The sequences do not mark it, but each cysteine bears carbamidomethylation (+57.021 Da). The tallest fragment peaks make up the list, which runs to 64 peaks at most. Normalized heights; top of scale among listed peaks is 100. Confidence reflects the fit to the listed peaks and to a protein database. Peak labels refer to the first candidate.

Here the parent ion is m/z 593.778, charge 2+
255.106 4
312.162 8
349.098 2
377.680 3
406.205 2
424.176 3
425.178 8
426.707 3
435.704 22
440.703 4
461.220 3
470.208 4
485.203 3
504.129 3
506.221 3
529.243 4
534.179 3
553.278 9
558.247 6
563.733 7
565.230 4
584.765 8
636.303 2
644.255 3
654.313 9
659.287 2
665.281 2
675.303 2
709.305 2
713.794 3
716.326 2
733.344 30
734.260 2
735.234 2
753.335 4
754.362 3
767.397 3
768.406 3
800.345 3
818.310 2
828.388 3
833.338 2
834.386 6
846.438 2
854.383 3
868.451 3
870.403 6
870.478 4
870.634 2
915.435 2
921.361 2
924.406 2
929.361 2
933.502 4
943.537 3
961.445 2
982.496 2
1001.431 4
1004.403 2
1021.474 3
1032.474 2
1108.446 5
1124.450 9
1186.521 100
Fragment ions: b(3)-CH4SO+ 255.106 | y(4)+ 553.278 | p-H2O++ 584.765 | y(5)-H2O+ 636.303 | y(5)+ 654.313 | y(6)+ 767.397 | y(7)+ 868.451 | y(8)+ 982.496
Best match: M(ox)GNTLTSQYR
Probability: 0.90
Mods: oxidation on M1 | Elemental formula: C48H79N15O18S | Theoretical neutral mass: 1185.5448 Da | Explained intensity: 11% | Backbone bonds with an ion: 5 of 9 | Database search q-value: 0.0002

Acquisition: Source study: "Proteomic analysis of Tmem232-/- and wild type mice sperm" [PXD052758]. organism=Mus musculus. Sample conditions: material: sperm from caudal epididymis; time: 8 weeks old; multiplexed genotypes: Tmem232 knockout and wild type. Digest: trypsin. Acquisition instrument: timsTOF Pro. Charge deconvolution was applied to those fragments whose charge was readable.